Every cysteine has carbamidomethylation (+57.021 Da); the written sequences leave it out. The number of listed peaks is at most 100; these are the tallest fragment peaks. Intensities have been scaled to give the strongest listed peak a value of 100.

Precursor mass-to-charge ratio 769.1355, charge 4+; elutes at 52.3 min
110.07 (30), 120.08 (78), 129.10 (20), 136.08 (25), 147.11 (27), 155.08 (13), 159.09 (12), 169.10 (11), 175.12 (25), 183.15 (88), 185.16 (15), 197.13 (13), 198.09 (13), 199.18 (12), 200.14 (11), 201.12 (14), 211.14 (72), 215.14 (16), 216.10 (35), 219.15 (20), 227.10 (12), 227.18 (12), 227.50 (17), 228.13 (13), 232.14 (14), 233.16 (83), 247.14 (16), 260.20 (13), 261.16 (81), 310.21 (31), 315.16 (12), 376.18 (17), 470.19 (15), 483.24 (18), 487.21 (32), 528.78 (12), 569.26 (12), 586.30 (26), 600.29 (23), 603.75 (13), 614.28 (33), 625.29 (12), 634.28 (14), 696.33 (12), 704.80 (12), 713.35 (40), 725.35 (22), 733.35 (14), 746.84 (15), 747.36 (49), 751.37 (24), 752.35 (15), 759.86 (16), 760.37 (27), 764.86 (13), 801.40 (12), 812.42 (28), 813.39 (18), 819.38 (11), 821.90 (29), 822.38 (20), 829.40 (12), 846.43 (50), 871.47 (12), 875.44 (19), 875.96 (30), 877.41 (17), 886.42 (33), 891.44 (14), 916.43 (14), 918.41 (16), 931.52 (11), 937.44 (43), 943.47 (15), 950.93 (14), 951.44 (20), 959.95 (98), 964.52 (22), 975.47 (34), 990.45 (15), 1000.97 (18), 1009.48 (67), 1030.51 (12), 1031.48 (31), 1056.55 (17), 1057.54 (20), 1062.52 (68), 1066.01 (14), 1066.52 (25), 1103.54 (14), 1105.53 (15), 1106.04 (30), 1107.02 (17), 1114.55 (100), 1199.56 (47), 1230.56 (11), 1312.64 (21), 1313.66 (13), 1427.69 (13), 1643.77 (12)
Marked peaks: 175.12 [y(1) +R] | 232.14 [y(2) +G] | 483.24 [y(4) +NH] | 614.28 [y(5) +M] | 713.35 [y(6) +V] | 812.42 [y(7) +V] | 975.47 [y(8) +Y] | 1062.52 [y(9) +S] | 1199.56 [y(10) +H] | 600.29 [y(10)²⁺] | 1312.64 [y(11) +L] | 1427.69 [y(12) +D] | 764.86 [y(13)²⁺ +T] | 821.90 [y(14)²⁺ +N] | 886.42 [y(15)²⁺ +E] | 959.95 [y(16)²⁺ +F] | 1009.48 [y(17)²⁺ +V] | 1066.01 [y(18)²⁺ +I] | 1114.55 [y(19)²⁺ +P] | 261.16 [b(2) +IF] | 747.36 [b(7)] | 846.43 [b(8) +V] | 943.47 [b(9) +P] | 1056.55 [b(10) +I] | 696.33 [y(6)-NH3] | 813.39 [y(14)-NH3²⁺] | 877.41 [y(15)-H2O²⁺] | 950.93 [y(16)-H2O²⁺] | 951.44 [y(16)-NH3²⁺] | 1000.97 [y(17)-NH3²⁺] | 1105.53 [y(19)-H2O²⁺] | 1106.04 [y(19)-NH3²⁺] | 829.40 [b(8)-NH3] | 233.16 [a(2)] | 183.15 [int. PI-CO] | 197.13 [int. VP] | 198.09 [int. SQ-H2O] | 200.14 [int. QV-CO] | 211.14 [int. PI] | 216.10 [int. SQ] | 219.15 [int. FV-CO] | 228.13 [int. QV] | 247.14 [int. FV] | 310.21 [int. VPI] | 315.16 [int. SQV] | 110.07 [imm. H] | 120.08 [imm. F] | 136.08 [imm. Y]
Best candidate: IFVGDSQVPIVFENTDLHSYVVMNHGR
Reliability: 99%
Modified residues: none; Calculated monoisotopic mass: 3072.5127 Da; Cleavages seen: 20 of 26; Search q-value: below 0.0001; From protein: Nidogen-1 (NID1, A6QNS6)

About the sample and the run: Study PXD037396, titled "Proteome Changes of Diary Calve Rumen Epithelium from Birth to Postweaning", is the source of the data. Sample: Bos taurus. Peptides were produced with trypsin as the protease. Mass spectrometer Q Exactive HF, fragmentation HCD.